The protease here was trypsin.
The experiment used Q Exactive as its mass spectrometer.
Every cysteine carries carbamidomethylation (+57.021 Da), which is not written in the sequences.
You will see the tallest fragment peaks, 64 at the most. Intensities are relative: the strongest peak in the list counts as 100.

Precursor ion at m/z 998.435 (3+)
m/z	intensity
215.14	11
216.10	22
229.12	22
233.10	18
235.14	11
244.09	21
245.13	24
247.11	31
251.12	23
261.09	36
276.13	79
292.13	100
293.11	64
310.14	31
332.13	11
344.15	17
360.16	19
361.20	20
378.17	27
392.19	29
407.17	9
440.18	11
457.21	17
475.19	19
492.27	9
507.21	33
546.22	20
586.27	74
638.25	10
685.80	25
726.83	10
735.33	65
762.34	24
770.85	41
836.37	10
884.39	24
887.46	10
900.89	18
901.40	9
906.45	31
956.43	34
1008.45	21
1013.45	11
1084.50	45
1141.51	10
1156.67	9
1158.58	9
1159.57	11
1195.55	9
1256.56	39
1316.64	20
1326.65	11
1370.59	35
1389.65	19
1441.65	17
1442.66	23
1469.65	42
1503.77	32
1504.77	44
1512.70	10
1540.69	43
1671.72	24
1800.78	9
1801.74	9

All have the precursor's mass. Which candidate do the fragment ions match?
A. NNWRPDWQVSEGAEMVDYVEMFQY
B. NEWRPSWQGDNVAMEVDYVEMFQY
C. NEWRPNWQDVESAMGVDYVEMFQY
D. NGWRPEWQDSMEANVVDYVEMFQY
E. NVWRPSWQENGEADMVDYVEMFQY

B
The b and y ion matches total 8 for A, 18 for B, 6 for C, 5 for D and 4 for E.

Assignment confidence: 0.99
Peak assignments: 216.10 a2, 229.12 int(EV), 233.10 int(ME-CO), 244.09 b2, 261.09 int(ME), 276.13 int(FQ), 292.13 y2-H2O, 293.11 y2-NH3, 310.14 y2, 332.13 int(AME), 344.15 int(EVD), 360.16 int(MEV), 378.17 int(VDY), 407.17 int(MFQ), 440.18 y3-NH3, 457.21 y3, 475.19 int(MEVD), 507.21 int(EVDY), 586.27 b4, 685.80 b11²⁺, 726.83 b12-NH3²⁺, 735.33 b12²⁺, 762.34 b13-NH3²⁺, 770.85 b13²⁺, 836.37 b14²⁺, 900.89 b15²⁺, 956.43 b7, 1084.50 b8, 1141.51 b9, 1256.56 b10, 1370.59 b11, 1441.65 a12, 1442.66 a12+i, 1469.65 b12, 1512.70 a13, 1540.69 b13, 1671.72 b14, 1800.78 b15